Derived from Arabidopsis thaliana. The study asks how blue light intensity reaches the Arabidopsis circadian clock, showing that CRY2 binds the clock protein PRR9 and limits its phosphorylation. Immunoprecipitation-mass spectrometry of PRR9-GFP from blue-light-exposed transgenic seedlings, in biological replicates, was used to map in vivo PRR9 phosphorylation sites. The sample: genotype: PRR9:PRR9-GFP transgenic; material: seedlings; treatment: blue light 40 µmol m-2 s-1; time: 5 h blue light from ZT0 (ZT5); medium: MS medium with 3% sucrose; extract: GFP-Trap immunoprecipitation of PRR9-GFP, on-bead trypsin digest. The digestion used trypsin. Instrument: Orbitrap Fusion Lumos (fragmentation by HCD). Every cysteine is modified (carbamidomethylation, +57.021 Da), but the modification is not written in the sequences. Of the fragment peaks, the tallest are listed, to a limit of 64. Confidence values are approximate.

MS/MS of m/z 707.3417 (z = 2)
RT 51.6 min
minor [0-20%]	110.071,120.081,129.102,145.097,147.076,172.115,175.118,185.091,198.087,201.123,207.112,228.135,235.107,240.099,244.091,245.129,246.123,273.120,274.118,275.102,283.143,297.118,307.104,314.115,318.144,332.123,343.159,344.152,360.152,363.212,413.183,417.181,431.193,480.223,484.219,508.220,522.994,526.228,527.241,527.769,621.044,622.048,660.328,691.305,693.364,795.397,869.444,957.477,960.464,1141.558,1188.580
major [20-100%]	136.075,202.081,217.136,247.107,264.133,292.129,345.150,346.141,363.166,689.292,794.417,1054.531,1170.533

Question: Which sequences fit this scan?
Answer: SGGASPYTYQNLR
Est. probability: 99%
Could also be: n/a

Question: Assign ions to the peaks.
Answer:
| m/z | ion |
|---|---|
| 136.075 | immonium Y |
| 1054.531 | y8 |
| 202.081 | b3 |
| 794.417 | y6 |
| 957.477 | y7 |
| 175.118 | y1 |
| 1141.558 | y9 |
| 273.120 | b4 |
| 360.152 | b5 |
| 693.364 | y5 |
| 527.769 | y8++ |

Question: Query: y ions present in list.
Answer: y1, y5, y6, y7, y8 and y9.

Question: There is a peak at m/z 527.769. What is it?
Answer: The peak at m/z 527.769 is y8++: the last 8 residues (PYTYQNLR), charge 2+.

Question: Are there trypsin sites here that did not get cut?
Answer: There are none.

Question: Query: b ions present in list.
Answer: b3, b4 and b5.